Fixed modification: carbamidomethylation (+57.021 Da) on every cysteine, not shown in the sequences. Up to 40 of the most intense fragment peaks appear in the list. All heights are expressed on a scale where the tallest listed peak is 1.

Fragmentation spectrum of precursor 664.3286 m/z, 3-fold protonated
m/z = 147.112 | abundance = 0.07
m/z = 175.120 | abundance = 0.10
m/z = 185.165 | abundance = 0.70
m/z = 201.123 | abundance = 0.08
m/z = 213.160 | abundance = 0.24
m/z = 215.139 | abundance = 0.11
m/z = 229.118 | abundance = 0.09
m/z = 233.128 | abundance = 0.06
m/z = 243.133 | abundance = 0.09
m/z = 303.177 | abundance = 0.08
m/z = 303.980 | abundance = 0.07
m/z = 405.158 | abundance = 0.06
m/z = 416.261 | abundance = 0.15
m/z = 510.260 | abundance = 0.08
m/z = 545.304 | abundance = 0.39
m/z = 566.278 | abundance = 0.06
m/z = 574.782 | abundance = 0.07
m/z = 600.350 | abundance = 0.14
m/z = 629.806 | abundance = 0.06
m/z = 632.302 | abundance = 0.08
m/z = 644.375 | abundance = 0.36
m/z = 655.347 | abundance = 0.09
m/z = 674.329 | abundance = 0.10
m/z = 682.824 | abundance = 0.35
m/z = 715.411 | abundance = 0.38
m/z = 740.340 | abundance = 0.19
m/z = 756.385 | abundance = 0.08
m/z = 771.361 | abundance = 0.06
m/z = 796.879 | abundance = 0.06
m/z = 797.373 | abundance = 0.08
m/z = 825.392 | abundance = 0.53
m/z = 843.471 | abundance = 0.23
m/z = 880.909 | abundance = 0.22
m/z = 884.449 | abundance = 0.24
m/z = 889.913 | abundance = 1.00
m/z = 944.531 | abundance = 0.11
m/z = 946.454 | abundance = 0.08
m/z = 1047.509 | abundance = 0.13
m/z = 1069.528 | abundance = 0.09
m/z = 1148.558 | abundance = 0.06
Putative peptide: VIEGLDTGLQ(+0.98)GMCVGERR - moderate
Observed mass: 1989.964 Da
Peak identities:
175.120 y1+
185.165 a2+
201.123 int LD-CO
213.160 b2+
215.139 int IE-CO
229.118 int LD
243.133 int IE
632.302 y11++
682.824 y12++
740.340 y13++
796.879 y14++
825.392 y15++
880.909 y16-H2O++
889.913 y16++
946.454 y17++

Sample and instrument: The sample comes from Bos taurus. Sample conditions: material: testes parenchyma. The proteins underwent trypsin digestion. For these measurements the instrument was Q Exactive and fragmentation was done by HCD.